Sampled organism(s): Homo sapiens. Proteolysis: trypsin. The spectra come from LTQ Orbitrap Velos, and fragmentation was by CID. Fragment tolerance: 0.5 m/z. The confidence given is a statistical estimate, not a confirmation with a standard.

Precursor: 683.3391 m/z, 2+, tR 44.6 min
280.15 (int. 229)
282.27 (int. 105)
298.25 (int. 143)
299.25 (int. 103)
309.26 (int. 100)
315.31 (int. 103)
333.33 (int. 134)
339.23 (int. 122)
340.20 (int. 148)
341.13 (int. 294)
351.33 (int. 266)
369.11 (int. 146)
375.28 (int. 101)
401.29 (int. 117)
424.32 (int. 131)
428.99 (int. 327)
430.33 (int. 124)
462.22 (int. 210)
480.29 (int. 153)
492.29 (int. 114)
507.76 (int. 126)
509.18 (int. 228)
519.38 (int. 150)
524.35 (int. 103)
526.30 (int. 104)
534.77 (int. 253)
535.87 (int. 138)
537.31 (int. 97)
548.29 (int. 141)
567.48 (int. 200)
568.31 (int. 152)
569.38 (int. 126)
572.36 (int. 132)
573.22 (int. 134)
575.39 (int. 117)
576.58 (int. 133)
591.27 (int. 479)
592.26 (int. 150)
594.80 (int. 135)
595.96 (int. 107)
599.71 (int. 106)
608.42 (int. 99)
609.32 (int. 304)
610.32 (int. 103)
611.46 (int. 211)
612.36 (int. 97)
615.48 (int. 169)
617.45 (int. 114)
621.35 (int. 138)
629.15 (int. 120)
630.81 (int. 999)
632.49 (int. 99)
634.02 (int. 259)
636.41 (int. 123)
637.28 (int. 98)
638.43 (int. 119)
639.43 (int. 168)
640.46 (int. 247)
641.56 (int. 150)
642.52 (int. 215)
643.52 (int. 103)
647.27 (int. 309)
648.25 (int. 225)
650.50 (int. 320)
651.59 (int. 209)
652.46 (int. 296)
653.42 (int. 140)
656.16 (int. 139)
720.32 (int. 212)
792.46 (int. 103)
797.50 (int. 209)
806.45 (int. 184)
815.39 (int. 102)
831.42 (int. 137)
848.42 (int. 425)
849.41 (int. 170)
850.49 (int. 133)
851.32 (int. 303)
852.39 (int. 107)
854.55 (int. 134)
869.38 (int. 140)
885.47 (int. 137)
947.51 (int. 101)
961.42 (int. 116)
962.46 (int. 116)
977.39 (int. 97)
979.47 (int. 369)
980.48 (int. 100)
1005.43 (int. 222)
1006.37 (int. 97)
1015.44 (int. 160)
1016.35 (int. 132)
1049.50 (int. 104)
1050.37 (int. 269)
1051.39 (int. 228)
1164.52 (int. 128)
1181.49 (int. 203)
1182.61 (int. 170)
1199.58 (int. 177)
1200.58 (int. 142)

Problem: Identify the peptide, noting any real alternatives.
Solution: SPLAQMEEER(+10.01)R(+10.01) [0.99]

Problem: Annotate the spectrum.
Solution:
mz,ion
280.15,b3-18
298.25,b3
341.13,a4
351.33,y2
369.11,b4
480.29,y3
591.27,y9^2+ or b10^2+
609.32,y4
869.38,y6
1015.44,b9
1164.52,b10-17 or y9-17
1181.49,y9 or b10

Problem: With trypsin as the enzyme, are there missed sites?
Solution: No site was missed.

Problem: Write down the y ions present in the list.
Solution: y2, y3, y4 and y6.

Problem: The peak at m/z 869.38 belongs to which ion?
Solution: m/z 869.38 = y6; the last 6 residues (MEEERR), charge 1+.